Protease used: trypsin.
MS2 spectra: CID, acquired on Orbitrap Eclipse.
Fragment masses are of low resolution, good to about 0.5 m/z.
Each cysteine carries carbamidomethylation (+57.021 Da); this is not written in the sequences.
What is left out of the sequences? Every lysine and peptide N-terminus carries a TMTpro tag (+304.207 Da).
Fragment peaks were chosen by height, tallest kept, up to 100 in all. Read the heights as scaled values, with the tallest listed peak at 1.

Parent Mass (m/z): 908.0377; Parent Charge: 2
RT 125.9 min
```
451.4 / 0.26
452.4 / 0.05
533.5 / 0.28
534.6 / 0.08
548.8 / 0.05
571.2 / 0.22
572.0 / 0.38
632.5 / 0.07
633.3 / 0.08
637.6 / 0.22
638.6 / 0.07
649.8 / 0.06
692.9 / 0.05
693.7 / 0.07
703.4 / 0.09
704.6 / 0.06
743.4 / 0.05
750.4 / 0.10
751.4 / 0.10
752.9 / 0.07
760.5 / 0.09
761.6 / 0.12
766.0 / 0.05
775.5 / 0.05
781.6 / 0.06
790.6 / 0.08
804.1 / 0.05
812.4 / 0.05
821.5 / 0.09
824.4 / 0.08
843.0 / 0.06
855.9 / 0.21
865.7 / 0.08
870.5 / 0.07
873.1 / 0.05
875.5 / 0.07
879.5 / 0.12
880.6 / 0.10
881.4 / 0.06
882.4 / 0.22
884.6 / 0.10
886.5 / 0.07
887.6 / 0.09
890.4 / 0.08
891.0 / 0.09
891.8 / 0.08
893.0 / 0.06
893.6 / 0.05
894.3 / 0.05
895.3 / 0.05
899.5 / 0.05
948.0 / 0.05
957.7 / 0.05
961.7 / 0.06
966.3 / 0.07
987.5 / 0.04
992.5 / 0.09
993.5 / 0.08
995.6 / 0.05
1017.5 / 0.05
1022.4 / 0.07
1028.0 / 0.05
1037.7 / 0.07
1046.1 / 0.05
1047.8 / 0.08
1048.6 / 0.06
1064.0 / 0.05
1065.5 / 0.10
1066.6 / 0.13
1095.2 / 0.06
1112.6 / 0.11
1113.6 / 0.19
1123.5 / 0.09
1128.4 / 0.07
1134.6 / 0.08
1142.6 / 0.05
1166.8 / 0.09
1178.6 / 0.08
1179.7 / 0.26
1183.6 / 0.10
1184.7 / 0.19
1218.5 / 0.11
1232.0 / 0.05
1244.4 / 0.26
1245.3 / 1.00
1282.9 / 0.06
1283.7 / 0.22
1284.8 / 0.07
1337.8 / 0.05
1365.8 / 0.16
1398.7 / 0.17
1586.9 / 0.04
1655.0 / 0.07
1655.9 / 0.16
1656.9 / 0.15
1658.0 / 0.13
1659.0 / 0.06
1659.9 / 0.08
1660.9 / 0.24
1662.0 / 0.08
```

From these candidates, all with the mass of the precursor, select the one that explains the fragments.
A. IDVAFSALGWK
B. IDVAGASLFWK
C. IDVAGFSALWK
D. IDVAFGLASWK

Choose C, IDVAGFSALWK. Tally of matched b and y ions: 9 for A, 10 for B, 13 for C and 9 for D.

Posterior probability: 0.99
Annotation:
y1 451.4
y1 isotope 452.4
b2 533.5
b2 isotope 534.6
b3 632.5
y2 637.6
y2 isotope 638.6
b4 703.4
b4 isotope 704.6
y3 750.4
b5 760.5
y4 821.5
b8-18 1047.8
b8-18 isotope 1048.6
b8 1065.5
y7 1112.6
y8-17 1166.8
b9 1178.6
y8 1183.6
y9 1282.9